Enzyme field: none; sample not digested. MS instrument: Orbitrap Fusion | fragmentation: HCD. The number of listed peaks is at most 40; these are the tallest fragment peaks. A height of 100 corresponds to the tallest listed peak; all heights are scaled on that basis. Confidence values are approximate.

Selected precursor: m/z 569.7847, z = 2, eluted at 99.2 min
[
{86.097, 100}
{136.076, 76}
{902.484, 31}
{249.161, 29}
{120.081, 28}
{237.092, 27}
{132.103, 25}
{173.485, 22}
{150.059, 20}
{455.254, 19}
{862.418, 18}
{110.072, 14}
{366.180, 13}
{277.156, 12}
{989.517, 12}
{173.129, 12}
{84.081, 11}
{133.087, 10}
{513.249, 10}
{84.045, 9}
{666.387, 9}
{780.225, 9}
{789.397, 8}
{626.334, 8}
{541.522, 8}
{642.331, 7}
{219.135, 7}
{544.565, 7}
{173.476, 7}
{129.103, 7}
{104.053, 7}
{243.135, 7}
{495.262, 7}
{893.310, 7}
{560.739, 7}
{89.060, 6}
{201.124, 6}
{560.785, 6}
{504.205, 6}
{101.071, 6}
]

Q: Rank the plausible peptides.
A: YLLDHFLSM - confident

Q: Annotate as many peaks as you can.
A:
- 150.059: y1
- 237.092: y2
- 862.418: y7
- 277.156: b2
- 642.331: b5
- 789.397: b6
- 902.484: b7
- 989.517: b8
- 495.262: b8²⁺
- 249.161: a2
- 560.785: p-H2O²⁺
- 173.129: internal-LS-CO
- 201.124: internal-LS
- 366.180: internal-LDH
- 513.249: internal-LDHF
- 86.097: imm L/I
- 104.053: imm M
- 110.072: imm H
- 120.081: imm F
- 136.076: imm Y

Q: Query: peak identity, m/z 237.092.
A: Assignment for m/z 237.092: y2, i.e. the last 2 residues (SM), charge 1+.

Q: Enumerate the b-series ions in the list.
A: b2, b5, b6, b7 and b8.

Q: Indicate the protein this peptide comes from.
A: Kinesin-like protein KIF21A (KIF21A, Q7Z4S6), residues 1039 to 1047.